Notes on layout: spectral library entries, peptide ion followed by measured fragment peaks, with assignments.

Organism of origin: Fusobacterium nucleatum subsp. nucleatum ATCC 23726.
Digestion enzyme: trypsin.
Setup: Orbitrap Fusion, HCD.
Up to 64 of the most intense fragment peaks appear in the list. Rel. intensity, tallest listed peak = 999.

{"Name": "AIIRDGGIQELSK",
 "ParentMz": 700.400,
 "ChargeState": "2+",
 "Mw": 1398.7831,
 "data": [[129.102,452,"y1-H2O"],[130.086,263,"y1-NH3"],[136.076,100],[147.113,410,"y1"],[149.164,55],[149.173,92],[149.183,54],[157.134,267,"a2"],[173.455,56],[175.119,262],[185.129,166,"b2"],[216.098,113],[216.135,188,"y2-H2O"],[227.176,61,"int(II)"],[234.145,714,"y2"],[241.082,71],[252.110,62],[258.109,113,"int(QE)"],[260.197,55],[271.177,99],[288.204,108],[289.188,59],[299.172,157,"int(GIQ)"],[300.156,181],[329.183,59],[342.157,92],[347.230,259,"y3"],[384.741,92],[402.272,54],[412.256,70],[413.241,100],[454.315,66,"b4"],[456.200,88],[462.768,120,"b9++"],[472.325,62],[476.272,95,"y4"],[483.293,55],[514.372,477],[527.289,105,"b10++"],[569.342,167,"b5"],[683.386,300,"b7"],[691.395,63,"p-H2O++"],[691.889,104,"p-NH3++"],[740.407,75],[768.475,304,"a8"],[796.470,575,"b8"],[813.493,59],[831.469,331],[864.505,53],[865.506,60],[869.449,61],[896.533,151,"a9"],[924.528,415,"b9"],[944.554,127],[964.575,84],[1025.575,429,"a10"],[1053.570,999,"b10"],[1058.597,138],[1085.559,95,"y10-NH3"],[1113.554,68],[1138.658,255,"a11"],[1166.655,185,"b11"],[1225.691,108,"a12"],[1253.687,108,"b12"]]}
Chance of being right: 99%

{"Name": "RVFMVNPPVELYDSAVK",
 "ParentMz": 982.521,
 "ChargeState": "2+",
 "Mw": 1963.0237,
 "data": [[173.452,83],[175.119,87],[185.129,60],[197.129,55,"int(PV)"],[199.181,113],[215.139,43],[216.098,41],[226.119,42],[227.176,72],[228.135,49],[239.114,68],[244.093,67],[246.182,206,"y2"],[249.160,51],[256.093,55],[258.145,42,"int(SAV)"],[279.098,69,"int(YD)"],[294.182,65,"int(PPV)"],[317.219,72,"y3"],[326.172,43,"int(PVE)"],[341.219,55],[348.119,69],[392.182,44,"int(LYD)"],[404.251,250,"y4"],[422.730,110],[423.225,258,"int(PPVE)"],[471.256,73,"b8++"],[519.278,73,"y5"],[520.790,69,"b9++"],[534.286,76,"b4"],[536.310,72,"int(PPVEL)"],[576.797,50,"b10-NH3++"],[585.312,129,"b10++"],[605.361,100,"a5"],[609.324,42,"y11++"],[633.354,213,"b5"],[641.852,45,"b11++"],[682.343,81,"y6"],[719.403,118,"a6"],[730.371,114,"b6-NH3"],[747.399,999,"b6"],[814.400,170],[844.451,62,"b7"],[883.421,51],[919.444,140],[924.469,47,"y8"],[974.010,75,"p-NH3++"],[1012.577,114,"a9"],[1040.572,161,"b9"],[1141.619,76,"a10"],[1152.585,41,"b10-NH3"],[1169.614,559,"b10"],[1204.659,117],[1217.643,137,"y11"],[1254.703,69,"a11"],[1282.699,290,"b11"],[1417.765,80,"a12"],[1445.760,59,"b12"],[1560.789,259,"b13"],[1647.818,56,"b14"],[1690.862,131,"y15-H2O"],[1708.842,44],[1718.856,102,"b15"],[1789.933,86,"y16-H2O"]]}
Chance of being right: 99%